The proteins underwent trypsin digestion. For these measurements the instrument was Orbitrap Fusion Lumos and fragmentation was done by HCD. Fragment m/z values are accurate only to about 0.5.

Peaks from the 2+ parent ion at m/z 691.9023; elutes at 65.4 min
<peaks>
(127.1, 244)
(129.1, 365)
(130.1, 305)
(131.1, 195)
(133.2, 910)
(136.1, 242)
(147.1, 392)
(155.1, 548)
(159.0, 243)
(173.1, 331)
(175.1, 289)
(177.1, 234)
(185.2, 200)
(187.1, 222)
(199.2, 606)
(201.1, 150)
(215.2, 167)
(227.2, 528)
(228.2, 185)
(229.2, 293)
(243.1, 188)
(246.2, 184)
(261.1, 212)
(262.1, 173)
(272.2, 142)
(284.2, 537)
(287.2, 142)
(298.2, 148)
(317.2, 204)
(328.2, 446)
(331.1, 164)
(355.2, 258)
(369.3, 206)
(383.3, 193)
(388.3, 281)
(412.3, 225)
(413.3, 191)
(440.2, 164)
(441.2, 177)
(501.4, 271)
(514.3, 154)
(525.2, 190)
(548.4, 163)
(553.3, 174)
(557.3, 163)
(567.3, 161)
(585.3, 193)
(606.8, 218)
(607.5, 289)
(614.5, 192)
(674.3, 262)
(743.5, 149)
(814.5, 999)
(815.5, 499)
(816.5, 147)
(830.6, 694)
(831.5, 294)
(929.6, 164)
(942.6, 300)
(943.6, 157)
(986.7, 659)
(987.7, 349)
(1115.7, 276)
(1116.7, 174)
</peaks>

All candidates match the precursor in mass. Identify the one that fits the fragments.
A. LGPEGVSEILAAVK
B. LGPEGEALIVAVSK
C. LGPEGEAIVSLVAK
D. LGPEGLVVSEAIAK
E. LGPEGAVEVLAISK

Option A, LGPEGVSEILAAVK.

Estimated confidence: 99%
Fragment assignments:
y1 +K	147.1
y2 +V	246.2
y3 +A	317.2
y4 +A	388.3
y5 +L	501.4
y6 +I	614.5
y7 +E	743.5
y8 +S	830.6
y9 +V	929.6
y10 +G	986.7
y11 +E	1115.7
b6	553.3
y1-H2O	129.1
y2-NH3	229.2
a4	369.3
y8 iso1	831.5
y10 iso1	987.7
y11 iso1	1116.7